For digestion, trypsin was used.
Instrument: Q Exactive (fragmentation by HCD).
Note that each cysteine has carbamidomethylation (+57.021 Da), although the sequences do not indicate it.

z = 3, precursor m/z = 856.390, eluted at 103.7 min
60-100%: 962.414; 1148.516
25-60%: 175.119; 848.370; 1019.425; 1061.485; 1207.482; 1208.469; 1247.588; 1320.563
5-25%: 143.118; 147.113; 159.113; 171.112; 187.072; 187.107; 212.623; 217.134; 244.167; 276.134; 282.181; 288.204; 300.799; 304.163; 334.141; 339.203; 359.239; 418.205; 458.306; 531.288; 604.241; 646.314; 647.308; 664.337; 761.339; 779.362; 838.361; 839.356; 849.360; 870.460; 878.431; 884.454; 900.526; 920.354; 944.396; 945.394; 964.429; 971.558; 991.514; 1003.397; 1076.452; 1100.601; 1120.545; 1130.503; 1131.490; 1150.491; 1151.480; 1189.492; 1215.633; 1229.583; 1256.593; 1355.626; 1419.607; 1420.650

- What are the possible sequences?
  YM[Oxidation]NGHSDVVMGLVSVNSDDLNER, probability 0.99

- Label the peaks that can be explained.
  143.118 is GL-CO internal, 159.113 is VS-CO internal, 171.112 is GL internal, 175.119 is y1, 187.107 is VS internal, 304.163 is y2, 418.205 is y3, 531.288 is y4, 604.241 is b11^2+, 646.314 is y5, 761.339 is y6, 848.370 is y7, 920.354 is b8, 944.396 is y8-H2O, 945.394 is y8-NH3, 962.414 is y8, 1019.425 is b9, 1061.485 is y9, 1130.503 is y10-H2O, 1131.490 is y10-NH3, 1148.516 is y10, 1207.482 is b11, 1229.583 is y11-H2O, 1247.588 is y11, 1320.563 is b12
Likely co-fragmented peptide: GEFYNEASNLQVAIR, 2+, precursor 855.92. Ions: 187.072 is b2, 288.204 is y2, 334.141 is b3, 359.239 is y3, 458.306 is y4, 900.526 is y8, 971.558 is y9, 1100.601 is y10